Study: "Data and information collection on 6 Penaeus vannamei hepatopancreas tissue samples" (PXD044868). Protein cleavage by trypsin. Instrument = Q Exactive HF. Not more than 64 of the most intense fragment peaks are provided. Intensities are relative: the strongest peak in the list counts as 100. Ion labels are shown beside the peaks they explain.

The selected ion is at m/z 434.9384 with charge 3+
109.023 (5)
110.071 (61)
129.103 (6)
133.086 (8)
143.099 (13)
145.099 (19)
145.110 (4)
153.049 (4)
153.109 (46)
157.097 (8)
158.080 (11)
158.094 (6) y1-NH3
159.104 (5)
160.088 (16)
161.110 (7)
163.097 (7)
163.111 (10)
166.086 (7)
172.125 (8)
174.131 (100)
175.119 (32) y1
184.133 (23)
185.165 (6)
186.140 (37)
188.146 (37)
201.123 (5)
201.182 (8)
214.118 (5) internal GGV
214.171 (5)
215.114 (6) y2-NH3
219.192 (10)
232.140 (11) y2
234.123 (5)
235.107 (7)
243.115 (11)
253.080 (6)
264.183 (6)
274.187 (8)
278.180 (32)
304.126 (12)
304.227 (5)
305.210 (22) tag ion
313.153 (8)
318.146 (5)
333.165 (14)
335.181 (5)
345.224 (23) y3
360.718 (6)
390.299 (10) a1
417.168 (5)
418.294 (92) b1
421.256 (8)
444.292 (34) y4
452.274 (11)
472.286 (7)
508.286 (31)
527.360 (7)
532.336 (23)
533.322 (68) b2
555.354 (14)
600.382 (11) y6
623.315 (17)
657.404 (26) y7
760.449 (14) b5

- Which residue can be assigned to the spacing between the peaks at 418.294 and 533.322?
  The gap equals 115.028 and corresponds to aspartate (D), which has a residue mass of 115.027.

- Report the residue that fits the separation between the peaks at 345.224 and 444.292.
  A gap of 99.068 fits valine (V), residue mass 99.068.

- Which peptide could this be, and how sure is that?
  [iTRAQ8plex]-LDIGGVVIGR (99%)

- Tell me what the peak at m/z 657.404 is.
  That peak, m/z 657.404, is y7: the last 7 residues (GGVVIGR), charge 1+.